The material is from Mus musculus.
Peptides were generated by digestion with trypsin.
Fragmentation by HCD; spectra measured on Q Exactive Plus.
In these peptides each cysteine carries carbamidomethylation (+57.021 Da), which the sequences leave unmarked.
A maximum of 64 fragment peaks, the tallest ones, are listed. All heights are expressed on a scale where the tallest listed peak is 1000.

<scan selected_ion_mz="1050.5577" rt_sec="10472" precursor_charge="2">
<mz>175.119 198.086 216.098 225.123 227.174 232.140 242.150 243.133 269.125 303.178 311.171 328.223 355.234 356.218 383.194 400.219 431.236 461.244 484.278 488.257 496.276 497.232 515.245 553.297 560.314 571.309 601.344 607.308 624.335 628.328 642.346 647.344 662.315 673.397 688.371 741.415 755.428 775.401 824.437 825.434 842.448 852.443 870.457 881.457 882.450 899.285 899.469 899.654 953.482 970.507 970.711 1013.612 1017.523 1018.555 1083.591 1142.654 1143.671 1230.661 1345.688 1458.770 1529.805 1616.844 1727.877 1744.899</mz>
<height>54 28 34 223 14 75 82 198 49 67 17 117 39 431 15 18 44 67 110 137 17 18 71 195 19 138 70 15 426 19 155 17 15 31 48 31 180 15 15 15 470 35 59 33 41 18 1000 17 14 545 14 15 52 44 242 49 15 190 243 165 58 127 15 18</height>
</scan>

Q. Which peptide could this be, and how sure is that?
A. (+42.01)-SLLQSALDFLAGPGSLGGAAGR
Confidence in the match: high, 99%

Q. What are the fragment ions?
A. y(11) 899.469; y(12) 970.507; y(10) 842.448; b(3) 356.218; b(6)-18 624.335; y(15) 1345.688; y(13) 1083.591; b(2)-18 225.123; b(2) 243.133; b(5)-18 553.297; y(14) 1230.661; b(7) 755.428; y(16) 1458.770; b(6) 642.346; b(5) 571.309; y(6) 488.257; y(18) 1616.844; a(3) 328.223; b(4) 484.278; int(LQ) 242.150; y(2) 232.140; y(7) 601.344; y(3) 303.178; b(8) 870.457; y(17) 1529.805; y(1) 175.119; b(9) 1017.523; y(8) 688.371; y(5) 431.236; y(11)-17 882.450; int(LLQ) 355.234; b(8)-18 852.443; int(QS) 216.098; y(11)-18 881.457; int(QS-18) 198.086; y(19) 1744.899; int(LQSA) 400.219; y(19)-17 1727.877; y(10)-18 iso1 825.434; y(10)-18 824.437; y(12)-17 953.482; int(LL) 227.174

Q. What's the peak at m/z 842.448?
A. m/z 842.448 represents y(10), namely the last 10 residues (PGSLGGAAGR), charge 1+.

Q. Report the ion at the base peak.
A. What appears at m/z 899.469 is y(11), namely the last 11 residues (GPGSLGGAAGR), charge 1+.

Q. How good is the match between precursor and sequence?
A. The deviation from the calculated m/z of 1050.5578 is -0.1 ppm.